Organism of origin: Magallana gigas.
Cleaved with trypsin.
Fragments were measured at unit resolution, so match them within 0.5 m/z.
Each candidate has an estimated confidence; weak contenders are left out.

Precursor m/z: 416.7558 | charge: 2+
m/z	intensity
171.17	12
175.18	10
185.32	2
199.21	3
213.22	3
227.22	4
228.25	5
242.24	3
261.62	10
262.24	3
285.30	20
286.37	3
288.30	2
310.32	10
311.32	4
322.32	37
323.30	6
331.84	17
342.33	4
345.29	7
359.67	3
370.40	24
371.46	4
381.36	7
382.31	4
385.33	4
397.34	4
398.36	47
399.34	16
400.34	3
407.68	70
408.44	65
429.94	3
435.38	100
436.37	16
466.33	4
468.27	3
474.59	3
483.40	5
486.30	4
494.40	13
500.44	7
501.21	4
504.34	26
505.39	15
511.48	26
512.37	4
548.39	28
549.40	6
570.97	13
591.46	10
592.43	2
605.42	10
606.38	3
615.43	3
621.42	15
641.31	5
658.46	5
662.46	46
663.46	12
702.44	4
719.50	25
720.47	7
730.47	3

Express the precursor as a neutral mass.
That works out to 831.497 Da: (m/z − 1.00728) × 2.

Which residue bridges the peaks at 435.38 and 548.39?
The difference is 113.01, which corresponds to leucine or isoleucine (L/I), residue mass 113.08.

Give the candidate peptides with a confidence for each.
LGNLIFR (prob. 99%)

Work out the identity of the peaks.
175.18 -> y1, 322.32 -> y2, 435.38 -> y3, 548.39 -> y4, 662.46 -> y5, 331.84 -> y5 2+, 719.50 -> y6, 171.17 -> b2, 285.30 -> b3, 398.36 -> b4, 511.48 -> b5, 658.46 -> b6, 381.36 -> b4-NH3, 494.40 -> b5-NH3, 483.40 -> a5, 407.68 -> p-H2O 2+, 399.34 -> b4 iso1, 436.37 -> y3 iso1, 512.37 -> b5 iso1, 549.40 -> y4 iso1, 663.46 -> y5 iso1, 720.47 -> y6 iso1

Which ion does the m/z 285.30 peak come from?
The annotation at m/z 285.30 is b3, which stands for the first 3 residues (LGN), charge 1+.